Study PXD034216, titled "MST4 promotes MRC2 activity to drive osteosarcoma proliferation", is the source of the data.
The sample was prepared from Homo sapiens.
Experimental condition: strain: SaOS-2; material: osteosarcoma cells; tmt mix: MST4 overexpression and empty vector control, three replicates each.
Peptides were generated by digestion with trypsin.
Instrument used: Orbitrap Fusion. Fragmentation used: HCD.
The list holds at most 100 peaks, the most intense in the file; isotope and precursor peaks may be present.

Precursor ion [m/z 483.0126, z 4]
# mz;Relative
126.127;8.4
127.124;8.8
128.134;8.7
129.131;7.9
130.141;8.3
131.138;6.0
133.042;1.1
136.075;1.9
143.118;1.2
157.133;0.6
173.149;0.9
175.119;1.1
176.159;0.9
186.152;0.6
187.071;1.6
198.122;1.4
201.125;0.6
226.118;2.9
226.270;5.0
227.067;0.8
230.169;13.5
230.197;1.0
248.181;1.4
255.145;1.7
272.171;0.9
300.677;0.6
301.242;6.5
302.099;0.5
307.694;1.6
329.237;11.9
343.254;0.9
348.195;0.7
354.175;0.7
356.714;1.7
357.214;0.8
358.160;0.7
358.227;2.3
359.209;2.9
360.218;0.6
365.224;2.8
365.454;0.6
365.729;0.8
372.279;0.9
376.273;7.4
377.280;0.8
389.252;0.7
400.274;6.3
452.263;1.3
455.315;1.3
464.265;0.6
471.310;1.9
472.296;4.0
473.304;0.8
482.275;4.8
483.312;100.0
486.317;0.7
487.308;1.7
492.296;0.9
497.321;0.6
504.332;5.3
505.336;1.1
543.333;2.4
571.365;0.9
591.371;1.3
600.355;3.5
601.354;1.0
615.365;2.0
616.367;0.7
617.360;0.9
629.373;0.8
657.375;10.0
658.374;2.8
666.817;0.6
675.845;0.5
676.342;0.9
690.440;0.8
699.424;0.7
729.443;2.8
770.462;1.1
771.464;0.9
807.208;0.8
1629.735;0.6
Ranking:
1) [TMT6plex]-ELAGGLEDGEPQQK[TMT6plex] [0.99]
PTMs: a TMT 6/10/11-plex tag on the N-terminus and a TMT 6/10/11-plex tag on K14
Formula: C77[13C]8H139N19[15N]2O29
Monoisotopic mass: 1928.0257 Da
Error: -2.3 ppm
Explained intensity: 40%
Bonds covered: 9 of 13
Protein's organism: Homo sapiens
Observed mass: 1928.021 Da
Residues whose order the peaks leave open: E7-E10, P11-Q12
Peak assignments: 230.169 is tag ion, 657.375 is b5, 127.124 is tag reporter, 128.134 is tag reporter, 126.127 is tag reporter, 130.141 is tag reporter, 129.131 is tag reporter, 376.273 is y1, 131.138 is tag reporter, 504.332 is y2, 472.296 is b2, 600.355 is b4, 359.209 is b1, 365.224 is y4 2+, 729.443 is y4, 658.374 is b5 13C, 543.333 is b3, 615.365 is y3-NH3, 356.714 is y4-NH3 2+, 487.308 is y2-NH3, 770.462 is b6, 505.336 is y2 13C, 601.354 is b4 13C, 771.464 is b6 13C, 357.214 is y4-NH3 2+ 13C, 473.304 is b2 13C, 365.729 is y4 2+ 13C, 377.280 is y1 13C, 616.367 is y3-NH3 13C, 354.175 is int. PQQ, 358.160 is int. LED, 302.099 is int. EDG